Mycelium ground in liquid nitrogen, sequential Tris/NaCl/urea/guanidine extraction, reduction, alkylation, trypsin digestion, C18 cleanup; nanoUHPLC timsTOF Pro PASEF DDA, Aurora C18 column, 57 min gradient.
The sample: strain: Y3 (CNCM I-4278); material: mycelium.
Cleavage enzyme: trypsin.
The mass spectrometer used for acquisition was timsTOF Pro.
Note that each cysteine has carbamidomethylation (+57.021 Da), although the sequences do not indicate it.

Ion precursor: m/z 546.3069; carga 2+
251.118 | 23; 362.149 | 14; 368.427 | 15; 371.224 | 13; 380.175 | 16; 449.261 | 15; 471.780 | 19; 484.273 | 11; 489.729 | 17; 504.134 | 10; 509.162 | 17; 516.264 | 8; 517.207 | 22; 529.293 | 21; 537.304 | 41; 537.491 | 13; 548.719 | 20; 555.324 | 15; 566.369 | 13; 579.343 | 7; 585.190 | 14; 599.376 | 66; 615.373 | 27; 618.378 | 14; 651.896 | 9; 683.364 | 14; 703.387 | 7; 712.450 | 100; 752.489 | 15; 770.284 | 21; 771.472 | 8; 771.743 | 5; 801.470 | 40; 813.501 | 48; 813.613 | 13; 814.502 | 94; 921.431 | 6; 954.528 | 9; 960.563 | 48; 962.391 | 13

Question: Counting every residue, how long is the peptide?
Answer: It has 9 residues.

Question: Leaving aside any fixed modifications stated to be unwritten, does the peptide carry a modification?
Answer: Nope.

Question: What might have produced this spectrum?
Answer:
* MFTLPLELK: firm

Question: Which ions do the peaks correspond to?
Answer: 251.118 a2; 362.149 b3-18; 371.224 y3-18; 471.780 y8-18(2+); 537.304 precursor-18(2+); 599.376 y5; 703.387 b6; 712.450 y6; 813.501 y7; 960.563 y8

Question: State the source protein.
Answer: Phosphatidylserine decarboxylase proenzyme 2 (PSD2, A0A9W4XWJ3), residues 479 to 487.

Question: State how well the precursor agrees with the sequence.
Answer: The m/z calculates to 546.3121, so the error is -9.5 ppm.

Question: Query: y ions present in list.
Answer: y5, y6, y7 and y8.